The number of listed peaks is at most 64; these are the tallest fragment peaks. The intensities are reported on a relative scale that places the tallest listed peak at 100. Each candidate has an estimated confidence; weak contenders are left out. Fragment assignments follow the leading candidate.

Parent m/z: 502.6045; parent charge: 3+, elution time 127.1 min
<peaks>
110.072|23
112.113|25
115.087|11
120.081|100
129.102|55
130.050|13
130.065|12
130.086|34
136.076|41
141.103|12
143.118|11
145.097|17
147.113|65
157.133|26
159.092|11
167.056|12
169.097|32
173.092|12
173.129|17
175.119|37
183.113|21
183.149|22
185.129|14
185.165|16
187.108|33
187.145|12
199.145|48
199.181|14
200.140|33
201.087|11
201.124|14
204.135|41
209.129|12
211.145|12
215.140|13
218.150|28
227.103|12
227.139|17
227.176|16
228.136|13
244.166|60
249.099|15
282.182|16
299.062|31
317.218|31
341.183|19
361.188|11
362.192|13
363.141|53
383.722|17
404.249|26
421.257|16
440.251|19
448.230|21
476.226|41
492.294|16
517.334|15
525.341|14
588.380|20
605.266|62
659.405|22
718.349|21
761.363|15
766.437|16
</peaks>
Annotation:
- 147.113: y1 +K
- 218.150: y2 +A
- 317.218: y3 +V
- 404.249: y4 +S
- 517.334: y5 +L
- 588.380: y6 +A
- 659.405: y7 +A
- 249.099: b2 +[Gln->pyro-Glu]-QH
- 363.141: b3 +N
- 476.226: b4 +L
- 605.266: b5 +E
- 718.349: b6 +L
- 129.102: y1-H2O
- 130.086: y1-NH3
- 200.140: y2-H2O
- 201.124: y2-NH3
- 448.230: a4
- 110.072: immonium H
Putative IDs:
1. [Gln->pyro-Glu]-QHNLELEAALSVAK - 0.99
Chemical formula: C66H108N18O22
Theoretical neutral mass: 1504.7886 Da
Precursor mass error: +2.1 ppm
Source protein: Ribosome-binding protein 1 (tcc-1, Q9GRZ9)
Residues: 371-384
Organism: Caenorhabditis elegans
Observed mass: 1504.792 Da
Order taken from the database: Q1-H2

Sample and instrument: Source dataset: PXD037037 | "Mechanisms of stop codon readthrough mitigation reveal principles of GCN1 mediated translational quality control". The study covers Caenorhabditis elegans and Homo sapiens. Protease used: trypsin. Fragmentation: HCD; instrument: Q Exactive HF.